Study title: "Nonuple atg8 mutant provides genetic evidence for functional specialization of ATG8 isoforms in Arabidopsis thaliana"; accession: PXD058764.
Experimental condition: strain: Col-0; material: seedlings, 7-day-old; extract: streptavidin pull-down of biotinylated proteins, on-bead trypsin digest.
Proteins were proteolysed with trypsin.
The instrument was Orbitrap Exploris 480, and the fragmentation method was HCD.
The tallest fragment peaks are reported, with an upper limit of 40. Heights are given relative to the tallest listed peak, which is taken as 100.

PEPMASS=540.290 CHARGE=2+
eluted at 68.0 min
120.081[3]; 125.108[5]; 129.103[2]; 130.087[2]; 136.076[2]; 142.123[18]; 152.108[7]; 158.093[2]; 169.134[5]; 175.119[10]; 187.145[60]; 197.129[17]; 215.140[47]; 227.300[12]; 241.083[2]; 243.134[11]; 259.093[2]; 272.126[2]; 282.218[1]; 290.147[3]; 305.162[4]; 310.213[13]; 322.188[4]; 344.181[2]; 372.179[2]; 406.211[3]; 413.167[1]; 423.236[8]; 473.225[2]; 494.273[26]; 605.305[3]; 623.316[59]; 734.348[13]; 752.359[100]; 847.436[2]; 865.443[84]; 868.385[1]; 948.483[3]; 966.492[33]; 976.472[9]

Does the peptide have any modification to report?
No modifications to list.

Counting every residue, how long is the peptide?
9 residues in total.

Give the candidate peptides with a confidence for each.
1. LTIEEATFR: confident, 99%

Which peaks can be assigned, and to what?
120.081 -> Imm-F | 158.093 -> y1-NH3 | 175.119 -> y1 | 187.145 -> a2 | 197.129 -> b2-H2O | 215.140 -> b2 | 241.083 -> internal-EE-H2O | 243.134 -> internal-IE | 259.093 -> internal-EE | 305.162 -> y2-NH3 | 310.213 -> b3-H2O | 322.188 -> y2 | 344.181 -> internal-TIE | 372.179 -> internal-IEE | 406.211 -> y3-NH3 | 423.236 -> y3 | 473.225 -> internal-TIEE | 494.273 -> y4 | 605.305 -> y5-H2O | 623.316 -> y5 | 734.348 -> y6-H2O | 752.359 -> y6 | 847.436 -> y7-H2O | 865.443 -> y7 | 948.483 -> y8-H2O | 966.492 -> y8

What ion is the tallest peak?
m/z 752.359 represents y6, namely the last 6 residues (EEATFR), charge 1+.

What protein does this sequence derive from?
Calcium-binding EF hand family protein (AN1_LOCUS2300, A0A654ECX6), residues 708 to 716 (shared; other genes: 3).

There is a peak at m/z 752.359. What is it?
At m/z 752.359 the ion is y6, which denotes the last 6 residues (EEATFR), charge 1+.

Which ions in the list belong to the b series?
b2.